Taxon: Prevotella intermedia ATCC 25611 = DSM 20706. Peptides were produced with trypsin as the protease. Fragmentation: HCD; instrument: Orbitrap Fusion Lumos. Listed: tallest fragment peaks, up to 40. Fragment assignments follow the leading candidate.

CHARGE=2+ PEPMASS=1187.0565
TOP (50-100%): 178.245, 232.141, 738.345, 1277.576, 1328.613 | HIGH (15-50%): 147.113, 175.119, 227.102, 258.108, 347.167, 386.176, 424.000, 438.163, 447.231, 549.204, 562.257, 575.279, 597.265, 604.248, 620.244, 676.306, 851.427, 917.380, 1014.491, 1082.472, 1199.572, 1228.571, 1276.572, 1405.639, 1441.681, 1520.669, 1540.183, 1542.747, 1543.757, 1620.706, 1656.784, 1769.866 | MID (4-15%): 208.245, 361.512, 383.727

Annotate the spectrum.
  175.119 y(1)
  232.141 y(2)
  258.108 b(3)
  347.167 y(3)
  575.279 y(5)
  738.345 y(6)
  851.427 y(7)
  1014.491 y(8)
  1199.572 y(10)
  1328.613 y(11)
  1542.747 y(13)
  1543.757 y(13) isotope
  1656.784 y(14)
  1769.866 y(15)

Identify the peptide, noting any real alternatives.
GAEMSQLNTIENAYLYVEN[Deamidated]GR (almost certain)

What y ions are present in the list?
y1, y2, y3, y5, y6, y7, y8, y10, y11, y13, y14 and y15.

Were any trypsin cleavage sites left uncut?
No site was missed.